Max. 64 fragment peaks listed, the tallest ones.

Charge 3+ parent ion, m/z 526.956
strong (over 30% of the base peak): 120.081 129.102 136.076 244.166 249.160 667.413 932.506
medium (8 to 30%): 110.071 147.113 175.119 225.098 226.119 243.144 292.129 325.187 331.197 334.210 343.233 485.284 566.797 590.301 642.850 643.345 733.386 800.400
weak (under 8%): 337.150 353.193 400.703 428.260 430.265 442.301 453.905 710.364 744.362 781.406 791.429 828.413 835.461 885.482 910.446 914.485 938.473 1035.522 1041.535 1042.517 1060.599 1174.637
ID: LYQNKPYEIVSPK (confident)
Calculated mass: 1577.8453 Da; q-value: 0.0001; Protein's organism: Mus musculus
Explained peaks:
129.102 → y1-H2O
136.076 → imm Y
147.113 → y1
243.144 → int(NK)
244.166 → y2
249.160 → a2
292.129 → int(YQ)
331.197 → y3
430.265 → y4
642.850 → y11-H2O²⁺
643.345 → y11-NH3²⁺
733.386 → y12²⁺
835.461 → y7
932.506 → y8
1060.599 → y9
1174.637 → y10

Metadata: Source organism: Mus musculus. Recorded for this sample: material: nuclear extract; extract: GFP-trap immunoprecipitate. Protein digestion was performed with trypsin. Acquisition: HCD on Q Exactive HF-X.